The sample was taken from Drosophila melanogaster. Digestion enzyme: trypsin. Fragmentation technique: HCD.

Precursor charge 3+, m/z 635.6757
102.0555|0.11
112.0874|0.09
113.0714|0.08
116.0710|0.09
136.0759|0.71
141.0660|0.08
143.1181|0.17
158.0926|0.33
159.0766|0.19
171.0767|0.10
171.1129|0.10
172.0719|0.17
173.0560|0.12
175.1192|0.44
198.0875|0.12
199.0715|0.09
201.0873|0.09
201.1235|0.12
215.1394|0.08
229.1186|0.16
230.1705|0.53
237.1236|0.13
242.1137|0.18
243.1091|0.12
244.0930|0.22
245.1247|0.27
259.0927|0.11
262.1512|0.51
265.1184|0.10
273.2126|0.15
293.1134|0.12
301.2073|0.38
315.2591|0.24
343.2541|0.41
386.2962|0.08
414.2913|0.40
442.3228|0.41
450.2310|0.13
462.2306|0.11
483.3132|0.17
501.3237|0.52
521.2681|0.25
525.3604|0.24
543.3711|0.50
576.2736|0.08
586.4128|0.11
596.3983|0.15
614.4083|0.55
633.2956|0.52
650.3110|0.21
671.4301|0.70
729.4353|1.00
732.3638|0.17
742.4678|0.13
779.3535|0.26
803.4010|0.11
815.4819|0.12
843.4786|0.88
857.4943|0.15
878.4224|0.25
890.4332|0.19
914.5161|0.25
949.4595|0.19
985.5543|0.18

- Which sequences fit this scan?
  (+229.16)-AISLDNIAVEEASTSR
How sure: very strong

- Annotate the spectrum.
  175.1192 -> y1 | 262.1512 -> y2 | 450.2310 -> y4 | 521.2681 -> y5 | 650.3110 -> y6 | 779.3535 -> y7 | 878.4224 -> y8 | 949.4595 -> y9 | 301.2073 -> b1 | 414.2913 -> b2 | 501.3237 -> b3 | 614.4083 -> b4 | 729.4353 -> b5 | 843.4786 -> b6 | 158.0926 -> y1-NH3 | 245.1247 -> y2-NH3 | 483.3132 -> b3-H2O | 596.3983 -> b4-H2O | 273.2126 -> a1 | 386.2962 -> a2 | 586.4128 -> a4 | 815.4819 -> a6 | 141.0660 -> AS-H2O internal | 143.1181 -> AV-CO internal | 159.0766 -> AS internal | 171.1129 -> AV internal | 201.0873 -> EA internal | 201.1235 -> IS internal | 229.1186 -> LD internal | 259.0927 -> EE internal | 102.0555 -> imm. E | 112.0874 -> imm. R-NH3 | 230.1705 -> intact tag

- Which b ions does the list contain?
  b1, b2, b3, b4, b5 and b6.